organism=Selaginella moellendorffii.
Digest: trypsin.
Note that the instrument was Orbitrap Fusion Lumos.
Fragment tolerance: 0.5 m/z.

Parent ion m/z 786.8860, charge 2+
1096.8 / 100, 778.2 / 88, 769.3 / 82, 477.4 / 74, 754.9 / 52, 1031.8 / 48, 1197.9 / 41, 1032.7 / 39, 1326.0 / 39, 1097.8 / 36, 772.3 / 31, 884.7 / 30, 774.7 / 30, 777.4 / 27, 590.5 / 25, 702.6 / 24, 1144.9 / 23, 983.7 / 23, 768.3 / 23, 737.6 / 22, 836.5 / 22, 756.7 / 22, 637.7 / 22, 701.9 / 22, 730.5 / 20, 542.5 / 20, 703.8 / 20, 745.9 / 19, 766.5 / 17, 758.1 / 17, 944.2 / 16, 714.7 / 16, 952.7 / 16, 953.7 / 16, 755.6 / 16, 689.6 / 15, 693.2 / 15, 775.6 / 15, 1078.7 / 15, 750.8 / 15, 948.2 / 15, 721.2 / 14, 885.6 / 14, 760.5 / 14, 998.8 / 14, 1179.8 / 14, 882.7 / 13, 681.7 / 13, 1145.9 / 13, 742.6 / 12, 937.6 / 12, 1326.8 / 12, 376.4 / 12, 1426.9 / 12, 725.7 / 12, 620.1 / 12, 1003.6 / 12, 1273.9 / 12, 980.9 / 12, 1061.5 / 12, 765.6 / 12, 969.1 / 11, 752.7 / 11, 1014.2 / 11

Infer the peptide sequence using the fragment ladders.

In neutral form, the 2+ precursor at m/z 786.8860 has a mass of 1571.757 Da.

y-ion ladder, read starting at the C-terminus, from H2O plus a proton (19.018):
y? 376.4: +357.4 = a stretch of undetermined residues
y? 477.4: +101.0 = T
y? 590.5: +113.1 = L/I
y? 737.6: +147.1 = F
y? 884.7: +147.1 = tentatively F, or M(+15.99)
y? 1031.8: +147.1 = tentatively F, or M(+15.99)
y? 1144.9: +113.1 = L/I
y? 1273.9: +129.0 = E
MH+ minus the last y ion: 298.9 = a gap that may be L/I + W (this step gives no order)

b series (read from the N-terminus; start 1.007, a proton):
b? 542.5: +541.5 = a stretch of undetermined residues
b? 689.6: +147.1 = tentatively F, or M(+15.99)
b? 836.5: +146.9 = tentatively F, or M(+15.99)
b? 983.7: +147.2 = F
b? 1096.8: +113.1 = L/I
b? 1197.9: +101.1 = T
b? 1326.0: +128.1 = K/Q
b? 1426.9: +100.9 = T
From: last b ion; to: whole peptide (MH+ - H2O); difference: 127.9 = K/Q

Result: [gap 298.9]EL[gap 147.1][gap 146.9]FLT(K/Q)T(K/Q), incomplete where a mass is shown. Mass does not tell L from I, so L stands for either.

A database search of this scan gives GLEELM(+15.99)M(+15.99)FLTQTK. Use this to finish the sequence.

298.9 Da is GLE, whose residues add up to 299.148.
147.1 Da is M(+15.99), whose residues add up to 147.035.
146.9 Da is M(+15.99), whose residues add up to 147.035.
Calculated mass 1571.758 Da; observed 1571.757 Da.

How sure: firm, 99%
Peak annotations:
376.4 y3
477.4 y4
542.5 b5
590.5 y5
637.7 y10++
689.6 b6
737.6 y6
778.2 prec-H2O++
836.5 b7
884.7 y7
885.6 y7 M+1
983.7 b8
1031.8 y8
1032.7 y8 M+1
1078.7 b9-H2O
1096.8 b9
1097.8 b9 M+1
1144.9 y9
1145.9 y9 M+1
1179.8 b10-H2O
1197.9 b10
1273.9 y10
1326.0 b11
1326.8 b11 M+1
1426.9 b12